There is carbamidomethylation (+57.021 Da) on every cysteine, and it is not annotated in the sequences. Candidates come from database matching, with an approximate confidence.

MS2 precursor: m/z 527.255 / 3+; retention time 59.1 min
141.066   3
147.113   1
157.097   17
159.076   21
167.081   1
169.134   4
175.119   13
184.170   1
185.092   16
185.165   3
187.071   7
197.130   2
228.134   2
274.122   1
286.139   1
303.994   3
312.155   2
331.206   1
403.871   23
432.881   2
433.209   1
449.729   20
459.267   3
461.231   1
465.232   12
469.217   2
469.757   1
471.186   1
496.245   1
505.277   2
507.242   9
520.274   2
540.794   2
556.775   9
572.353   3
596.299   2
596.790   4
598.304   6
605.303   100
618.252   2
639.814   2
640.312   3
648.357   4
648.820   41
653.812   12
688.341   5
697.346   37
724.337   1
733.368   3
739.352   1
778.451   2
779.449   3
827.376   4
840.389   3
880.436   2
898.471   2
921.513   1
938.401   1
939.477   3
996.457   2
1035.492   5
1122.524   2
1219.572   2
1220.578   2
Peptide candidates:
1. DAPSPVDAAFRYDR, 99%
Modified residues: none | Intensity explained: 74% | Cleavages seen: 7 of 13 | Taxon: Bos taurus
Assigned peaks:
mz,ion
605.303,y10++
648.820,y11++
697.346,y12++
159.076,a2+
449.729,y7++
157.097,PS-CO internal
185.092,PS internal
175.119,y1+
465.232,y12+++
556.775,y9++
507.242,y8++
187.071,b2+
688.341,y12-H2O++
596.790,y10-NH3++
169.134,PV-CO internal
640.312,y11-NH3++
596.299,y10-H2O++
996.457,y8-NH3+
432.881,y11+++
639.814,y11-H2O++
197.130,PV internal
312.155,PVD internal
880.436,y7-H2O+
167.081,PS-H2O internal
286.139,VDA internal
739.352,y5-NH3+

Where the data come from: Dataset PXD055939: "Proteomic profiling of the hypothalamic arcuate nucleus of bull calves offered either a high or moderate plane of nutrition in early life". Sample origin: Bos taurus. The digest was prepared with trypsin. The fragmentation method was HCD, and the measurements were made on Q Exactive HF.